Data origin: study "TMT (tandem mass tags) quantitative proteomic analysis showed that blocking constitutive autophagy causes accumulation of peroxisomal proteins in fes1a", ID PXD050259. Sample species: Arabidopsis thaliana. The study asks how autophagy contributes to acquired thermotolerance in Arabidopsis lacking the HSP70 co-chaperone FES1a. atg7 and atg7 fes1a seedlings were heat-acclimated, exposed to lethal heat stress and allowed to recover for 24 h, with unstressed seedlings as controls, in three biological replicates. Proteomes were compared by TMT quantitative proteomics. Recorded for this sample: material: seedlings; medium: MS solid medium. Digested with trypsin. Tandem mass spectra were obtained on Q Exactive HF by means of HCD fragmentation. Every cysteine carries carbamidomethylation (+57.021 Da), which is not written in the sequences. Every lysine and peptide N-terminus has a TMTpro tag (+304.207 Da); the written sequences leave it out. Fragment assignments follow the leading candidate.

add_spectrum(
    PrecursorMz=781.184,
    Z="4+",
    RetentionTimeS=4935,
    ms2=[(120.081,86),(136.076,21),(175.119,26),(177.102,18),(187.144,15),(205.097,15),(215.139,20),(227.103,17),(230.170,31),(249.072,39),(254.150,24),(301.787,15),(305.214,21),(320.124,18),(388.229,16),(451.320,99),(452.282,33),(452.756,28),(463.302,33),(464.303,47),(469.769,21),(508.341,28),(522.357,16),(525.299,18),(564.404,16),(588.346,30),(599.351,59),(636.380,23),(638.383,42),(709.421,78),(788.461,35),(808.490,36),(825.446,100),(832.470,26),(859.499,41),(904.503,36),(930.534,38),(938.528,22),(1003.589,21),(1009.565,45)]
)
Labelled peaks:
136.076,Imm-Y
175.119,y1
254.150,internal PGV
305.214,whole tag
388.229,y4
525.299,b2
588.346,y6
638.383,b3
709.421,b4
788.461,y8
808.490,b5
859.499,y9
930.534,y10
Top candidate: YGIAVGNTPGVLTETTAELAASLSLAAAR
Confidence in the match: 0.90
Elemental formula: C131[13C]7H230N34[15N]2O45
Monoisotopic mass: 3120.6991 Da
Explained intensity: 32%
Backbone bonds with an ion: 10 of 28
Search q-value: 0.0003
Residues the ladder does not order: Y1-G2, G6-L19, S22-L23, S24-L25